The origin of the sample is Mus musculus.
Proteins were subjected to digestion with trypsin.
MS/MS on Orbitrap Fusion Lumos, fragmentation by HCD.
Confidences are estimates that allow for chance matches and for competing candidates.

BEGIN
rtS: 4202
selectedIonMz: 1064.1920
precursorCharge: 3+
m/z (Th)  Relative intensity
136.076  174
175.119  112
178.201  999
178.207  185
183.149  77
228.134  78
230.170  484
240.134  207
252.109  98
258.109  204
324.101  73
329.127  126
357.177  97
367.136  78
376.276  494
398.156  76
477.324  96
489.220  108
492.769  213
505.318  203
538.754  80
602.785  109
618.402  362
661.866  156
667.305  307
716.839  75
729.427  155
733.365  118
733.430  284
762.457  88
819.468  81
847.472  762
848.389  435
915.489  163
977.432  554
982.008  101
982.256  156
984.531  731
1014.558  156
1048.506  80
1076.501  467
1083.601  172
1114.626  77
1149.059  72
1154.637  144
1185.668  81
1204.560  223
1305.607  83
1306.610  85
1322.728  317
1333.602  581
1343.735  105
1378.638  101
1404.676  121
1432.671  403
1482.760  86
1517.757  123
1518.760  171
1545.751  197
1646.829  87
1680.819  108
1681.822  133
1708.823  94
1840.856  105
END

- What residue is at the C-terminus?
  Lysine, K.

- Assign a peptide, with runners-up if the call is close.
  {"NSDRLFDEVQEVIYC(cam)PAAVHNDLEK(tmt)": "confident, 99%"}

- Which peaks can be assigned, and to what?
  847.472 [y5], 984.531 [y6], 1333.602 [b11], 977.432 [b8], 376.276 [y1], 230.170 [intact tag], 1076.501 [b9], 848.389 [b7], 1432.671 [b12], 618.402 [y3], 1322.728 [y10], 667.305 [b11++], 733.430 [y4], 1204.560 [b10], 492.769 [y6++], 240.134 [int(PAA)], 258.109 [int(QE)], 505.318 [y2], 1545.751 [b13], 136.076 [immonium Y], 1083.601 [y7], 1518.760 [a13 13C], 661.866 [y10++], 1154.637 [y8], 1681.822 [a14 13C], 329.127 [int(C(cam)PA)], 1517.757 [a13], 1404.676 [a12], 733.365 [b6], 602.785 [b10++], 489.220 [b8++], 1680.819 [a14], 252.109 [int(HN)], 357.177 [int(EVQ)], 1708.823 [b14], 1482.760 [y11], 1306.610 [a11 13C], 1305.607 [a11], 538.754 [b9++], 1048.506 [a9], 367.136 [int(HND)], 228.134 [int(VQ)], 716.839 [b12++], 324.101 [int(YC(cam))]

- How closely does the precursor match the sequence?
  A theoretical m/z of 1064.1941 puts the error at -1.9 ppm.